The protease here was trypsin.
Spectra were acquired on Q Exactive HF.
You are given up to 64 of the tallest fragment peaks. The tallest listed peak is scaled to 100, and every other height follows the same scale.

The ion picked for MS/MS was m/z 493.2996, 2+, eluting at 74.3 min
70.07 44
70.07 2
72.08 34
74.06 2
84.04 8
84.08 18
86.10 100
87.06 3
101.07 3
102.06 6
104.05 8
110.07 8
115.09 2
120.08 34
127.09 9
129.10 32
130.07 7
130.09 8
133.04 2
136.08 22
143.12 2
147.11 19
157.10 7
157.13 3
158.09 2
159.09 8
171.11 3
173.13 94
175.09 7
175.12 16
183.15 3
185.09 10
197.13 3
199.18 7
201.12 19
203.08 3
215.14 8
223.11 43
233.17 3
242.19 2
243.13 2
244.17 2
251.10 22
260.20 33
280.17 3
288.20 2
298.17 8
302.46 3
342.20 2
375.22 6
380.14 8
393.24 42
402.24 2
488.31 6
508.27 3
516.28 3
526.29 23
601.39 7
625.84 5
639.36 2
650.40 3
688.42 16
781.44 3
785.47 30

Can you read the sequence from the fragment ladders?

From precursor m/z 493.2996 and charge 2+, the neutral mass comes to 984.585 Da.

With water plus a proton (19.018) as the starting point, the y ladder from the C-terminus reads:
y1 147.11: +128.09 = K
y2 260.20: +113.09 = L/I
y3 375.22: +115.02 = D
y4 488.31: +113.09 = L/I
y5 601.39: +113.08 = L/I
y6 688.42: +87.03 = S
y7 785.47: +97.05 = P
End of the y ladder to MH+: 200.12 = perhaps L/I + S, or T + V (order unknown)

b series, N-terminal residue first, counted from a proton (1.007):
b2 201.12: +200.11 = perhaps L/I + S, or T + V (order unknown)
b3 298.17: +97.05 = P

Sequence with mass gaps: (200.11 Da)PSLLDLK. I and L are not distinguished.

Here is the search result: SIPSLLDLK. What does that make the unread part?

200.11 = SI (calculated 200.116)
The peptide's calculated mass is 984.586 Da.

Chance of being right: 0.99
Matched peaks: 147.11 (y(1)); 260.20 (y(2)); 375.22 (y(3)); 488.31 (y(4)); 601.39 (y(5)); 688.42 (y(6)); 785.47 (y(7)); 393.24 (y(7)++); 201.12 (b(2)); 298.17 (b(3)); 129.10 (y(1)-H2O); 130.09 (y(1)-NH3); 242.19 (y(2)-H2O); 280.17 (b(3)-H2O); 173.13 (a(2)); 157.10 (PS-CO internal); 185.09 (PS internal); 342.20 (LLD internal); 526.29 (PSLLD internal); 70.07 (imm(P)); 84.08 (imm(K-NH3)); 86.10 (imm(L/I))